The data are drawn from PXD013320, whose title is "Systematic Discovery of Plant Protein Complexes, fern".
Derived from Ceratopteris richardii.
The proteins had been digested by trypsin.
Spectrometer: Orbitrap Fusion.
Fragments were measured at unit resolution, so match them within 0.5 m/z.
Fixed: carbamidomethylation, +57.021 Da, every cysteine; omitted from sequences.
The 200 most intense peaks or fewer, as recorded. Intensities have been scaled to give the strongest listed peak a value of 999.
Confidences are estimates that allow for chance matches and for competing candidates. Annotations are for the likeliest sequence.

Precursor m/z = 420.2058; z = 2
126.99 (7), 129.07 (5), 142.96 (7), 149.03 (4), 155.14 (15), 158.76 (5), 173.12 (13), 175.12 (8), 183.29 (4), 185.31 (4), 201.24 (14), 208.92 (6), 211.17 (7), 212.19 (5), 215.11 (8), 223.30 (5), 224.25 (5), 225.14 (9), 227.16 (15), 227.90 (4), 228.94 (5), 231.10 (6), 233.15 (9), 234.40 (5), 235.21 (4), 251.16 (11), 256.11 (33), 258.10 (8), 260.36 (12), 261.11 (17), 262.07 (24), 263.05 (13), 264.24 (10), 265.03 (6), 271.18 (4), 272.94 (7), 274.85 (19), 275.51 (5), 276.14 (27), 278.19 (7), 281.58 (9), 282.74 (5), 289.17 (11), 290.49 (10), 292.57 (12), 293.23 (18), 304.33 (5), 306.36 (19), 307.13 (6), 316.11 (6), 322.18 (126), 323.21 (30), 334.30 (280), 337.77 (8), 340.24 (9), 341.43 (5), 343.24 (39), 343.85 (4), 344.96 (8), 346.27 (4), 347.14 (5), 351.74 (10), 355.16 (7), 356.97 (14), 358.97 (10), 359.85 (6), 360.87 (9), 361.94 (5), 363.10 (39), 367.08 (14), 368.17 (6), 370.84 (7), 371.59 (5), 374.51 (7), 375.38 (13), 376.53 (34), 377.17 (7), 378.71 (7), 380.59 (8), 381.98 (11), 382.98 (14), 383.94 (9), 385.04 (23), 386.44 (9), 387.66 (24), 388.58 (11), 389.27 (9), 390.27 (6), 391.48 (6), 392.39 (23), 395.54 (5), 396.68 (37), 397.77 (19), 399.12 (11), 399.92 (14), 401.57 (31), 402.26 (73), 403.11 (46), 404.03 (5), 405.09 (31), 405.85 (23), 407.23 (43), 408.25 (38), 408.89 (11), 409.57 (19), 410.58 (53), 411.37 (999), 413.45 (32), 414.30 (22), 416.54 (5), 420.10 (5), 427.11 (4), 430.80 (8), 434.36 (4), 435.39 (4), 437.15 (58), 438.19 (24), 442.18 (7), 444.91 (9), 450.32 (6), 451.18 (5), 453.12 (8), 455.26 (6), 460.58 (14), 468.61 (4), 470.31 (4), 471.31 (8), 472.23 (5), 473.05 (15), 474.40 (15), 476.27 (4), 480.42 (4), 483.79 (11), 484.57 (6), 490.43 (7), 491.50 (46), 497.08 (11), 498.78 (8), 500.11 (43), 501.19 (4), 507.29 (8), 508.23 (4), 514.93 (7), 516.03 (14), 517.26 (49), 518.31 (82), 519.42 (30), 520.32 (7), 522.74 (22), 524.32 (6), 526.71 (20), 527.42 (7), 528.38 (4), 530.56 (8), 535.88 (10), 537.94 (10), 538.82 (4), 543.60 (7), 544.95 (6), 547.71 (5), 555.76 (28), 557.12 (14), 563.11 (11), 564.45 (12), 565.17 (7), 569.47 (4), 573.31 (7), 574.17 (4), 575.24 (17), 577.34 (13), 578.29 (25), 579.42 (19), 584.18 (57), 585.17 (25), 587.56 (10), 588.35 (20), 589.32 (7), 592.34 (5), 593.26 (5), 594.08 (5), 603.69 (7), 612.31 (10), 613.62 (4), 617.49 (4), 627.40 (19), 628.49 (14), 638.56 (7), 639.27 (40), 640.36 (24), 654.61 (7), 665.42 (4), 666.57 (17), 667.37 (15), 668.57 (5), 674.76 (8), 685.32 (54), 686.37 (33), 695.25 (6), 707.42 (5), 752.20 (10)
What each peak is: 322.18 -> y2, 437.15 -> y3, 584.18 -> y4, 685.32 -> y5, 256.11 -> b3, 518.31 -> b5, 334.30 -> y5-H2O 2+, 500.11 -> b5-H2O, 411.37 -> precursor-H2O 2+, 438.19 -> y3 13C, 501.19 -> b5-H2O 13C, 519.42 -> b5 13C, 585.17 -> y4 13C
Sequence: GPTFDFR - 85% or something unlisted - 15%
PTMs: none
Elemental formula: C39H54N10O11
Calculated monoisotopic mass: 838.3974 Da
Precursor error: -0.4 ppm
Intensity explained: 44%
Backbone bonds with an ion: 4 of 6
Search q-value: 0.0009
Observed mass: 838.397 Da